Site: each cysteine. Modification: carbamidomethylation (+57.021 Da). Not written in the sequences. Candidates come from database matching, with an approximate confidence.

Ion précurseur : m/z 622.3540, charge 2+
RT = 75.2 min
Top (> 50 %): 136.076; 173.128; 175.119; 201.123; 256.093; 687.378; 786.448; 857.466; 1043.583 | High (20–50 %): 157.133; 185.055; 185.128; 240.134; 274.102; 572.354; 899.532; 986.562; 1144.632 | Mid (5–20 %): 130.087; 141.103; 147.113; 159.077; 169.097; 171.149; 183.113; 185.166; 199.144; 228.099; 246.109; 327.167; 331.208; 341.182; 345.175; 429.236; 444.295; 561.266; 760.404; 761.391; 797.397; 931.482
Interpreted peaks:
1043.58 y10
786.45 y7
687.38 y6
173.13 a2
201.12 b2
175.12 y1
572.35 y5
240.13 b3-18
899.53 y8
1144.63 y11
986.56 y9
331.21 y3
183.11 b2-18
159.08 internal TG
246.11 internal TGS
327.17 b4-18
228.10 internal TGS-18
345.18 b4
444.30 y4
Rank 1: VTGSLVDQLGVR
Estimated probability: 99%
Modified residues: none | Molecular formula: C53H94N16O18 | Calculated monoisotopic mass: 1242.6932 Da | Mass error: +0.2 ppm | Explained intensity: 59% | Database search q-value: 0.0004 | Protein's organism: Cupriavidus metallidurans | Measured neutral mass: 1242.693 Da | Order taken from the database: G10-V11

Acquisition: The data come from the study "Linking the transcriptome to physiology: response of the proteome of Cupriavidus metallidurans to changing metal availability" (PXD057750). Source species: Cupriavidus metallidurans CH34. Sample conditions: medium: Tris-buffered mineral salt medium with sodium gluconate. The proteins had been digested by trypsin. The instrument was Orbitrap Exploris 480, and the fragmentation method was HCD.